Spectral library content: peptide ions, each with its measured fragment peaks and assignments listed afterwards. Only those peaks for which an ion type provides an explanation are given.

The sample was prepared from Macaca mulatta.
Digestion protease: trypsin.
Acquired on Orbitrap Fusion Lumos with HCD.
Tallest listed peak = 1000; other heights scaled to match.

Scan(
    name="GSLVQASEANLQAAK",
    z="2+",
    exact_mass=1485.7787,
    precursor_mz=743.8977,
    mzs=[240.13, 1002.52, 931.49, 1130.58, 1113.56, 258.15, 715.41, 357.21, 844.45, 329.22, 417.25, 289.19, 556.79, 644.38, 1229.65, 228.13, 1112.57, 530.33, 218.15, 984.50, 147.11, 400.22, 129.10, 556.31, 299.17, 200.10, 230.15, 914.46, 467.26],
    intensities=[1000, 850, 738, 646, 391, 304, 257, 201, 167, 167, 153, 150, 131, 116, 115, 112, 93, 93, 73, 70, 65, 53, 52, 50, 46, 42, 38, 35, 33],
    assignment=["b3-H2O+", "y10+", "y9+", "y11+", "y11-NH3+", "b3+", "y7+", "b4+", "y8+", "a4+", "y4+", "y3+", "y11-H2O++", "y6+", "y12+", "int. VQ", "y11-H2O+", "y5+", "y2+", "y10-H2O+", "y1+", "y4-NH3+", "y1-H2O+", "b6+", "int. VQA", "int. QA", "a3+", "y9-NH3+", "b5-H2O+"]
)
Estimated probability: 0.99

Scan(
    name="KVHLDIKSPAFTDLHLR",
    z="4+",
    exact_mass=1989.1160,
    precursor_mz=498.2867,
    mzs=[535.29, 269.68, 593.34, 754.42, 901.49, 425.26, 653.37, 578.81, 972.53, 538.35, 357.20, 706.42, 288.20, 366.18, 213.13, 588.33, 451.25, 251.15, 175.12, 169.10, 256.13, 486.77, 576.32, 1069.58, 727.40, 157.10, 726.89, 185.09, 237.13, 242.19, 479.26, 377.72, 365.23, 642.86, 461.28, 494.03, 834.52],
    intensities=[1000, 917, 884, 873, 817, 737, 623, 613, 601, 556, 484, 459, 443, 417, 412, 339, 297, 291, 288, 267, 265, 243, 220, 211, 210, 209, 203, 198, 190, 188, 182, 177, 175, 174, 172, 171, 161],
    assignment=["y9++", "y4++", "b5+", "y6+", "y7+", "y3+", "y5+", "y10++", "y8+", "y4+", "y9+++", "b6+", "y2+", "int. HLD", "y3++", "y15+++", "y7++", "int. HL", "y1+", "int. PA", "int. SPA", "y8++", "b5-NH3+", "y9+", "b13++ M+1", "int. SP-CO", "b13++", "int. SP", "int. VH", "int. IK", "int. HLDI", "y6++", "b3+", "y11++", "b8++", "precursor-NH3++++", "b7+"]
)
Estimated probability: 0.99